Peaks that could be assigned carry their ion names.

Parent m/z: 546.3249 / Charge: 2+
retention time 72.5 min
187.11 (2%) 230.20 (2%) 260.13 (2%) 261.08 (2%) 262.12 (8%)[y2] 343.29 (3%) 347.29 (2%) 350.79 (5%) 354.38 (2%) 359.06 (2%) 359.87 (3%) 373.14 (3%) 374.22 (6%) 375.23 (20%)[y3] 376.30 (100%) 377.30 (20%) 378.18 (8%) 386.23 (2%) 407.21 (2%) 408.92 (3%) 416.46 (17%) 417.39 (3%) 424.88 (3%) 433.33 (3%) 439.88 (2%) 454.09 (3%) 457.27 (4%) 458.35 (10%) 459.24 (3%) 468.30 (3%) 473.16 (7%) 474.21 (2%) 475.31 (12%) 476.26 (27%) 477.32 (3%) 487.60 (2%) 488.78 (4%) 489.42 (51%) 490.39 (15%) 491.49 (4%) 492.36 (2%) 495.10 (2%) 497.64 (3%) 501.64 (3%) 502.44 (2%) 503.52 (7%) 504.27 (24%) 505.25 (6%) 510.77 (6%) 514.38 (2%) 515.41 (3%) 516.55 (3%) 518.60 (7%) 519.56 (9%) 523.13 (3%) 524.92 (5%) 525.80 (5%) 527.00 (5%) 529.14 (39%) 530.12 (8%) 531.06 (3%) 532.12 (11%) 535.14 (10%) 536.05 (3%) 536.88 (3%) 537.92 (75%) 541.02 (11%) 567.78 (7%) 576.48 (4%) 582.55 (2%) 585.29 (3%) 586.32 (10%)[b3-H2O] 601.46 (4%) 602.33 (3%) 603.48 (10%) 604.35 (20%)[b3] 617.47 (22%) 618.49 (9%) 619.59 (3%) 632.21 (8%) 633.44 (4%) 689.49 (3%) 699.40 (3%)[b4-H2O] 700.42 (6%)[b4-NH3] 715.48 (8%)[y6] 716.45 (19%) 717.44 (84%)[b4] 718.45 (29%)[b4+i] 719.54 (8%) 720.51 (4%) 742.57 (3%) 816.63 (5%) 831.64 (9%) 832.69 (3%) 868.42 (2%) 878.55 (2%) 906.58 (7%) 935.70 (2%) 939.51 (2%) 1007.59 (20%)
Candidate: (+229.16)-M(+15.99)INIISR
Est. probability: 0.85
Alternative assignments: (+229.16)-YPQVVTR - 0.05
Modified residues: a TMT 6/10/11-plex tag on the N-terminus and oxidation on M1
Elemental formula: C44[13C]4H87N12[15N]O13S
Monoisotopic mass: 1090.6372 Da
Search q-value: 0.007
Neutral mass: 1090.635 Da
Order not fixed by the main ion series: I2-N3, S6-R7

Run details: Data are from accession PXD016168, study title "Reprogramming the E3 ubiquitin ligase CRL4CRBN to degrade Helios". The sample was taken from Homo sapiens. Sample conditions: run type: fraction series; strain: Jurkat; material: cells; health: T-cell acute lymphoblastic leukemia cell line; time: 4 hours; tmt channels: vehicle (DMSO) x3, ALV1 1 µM, ALV2 1 µM; fraction: 13. Proteolysis was carried out with trypsin. Tandem mass spectra were obtained on Orbitrap Fusion Lumos by means of CID fragmentation. MS2 resolution: low (0.5 m/z tolerance).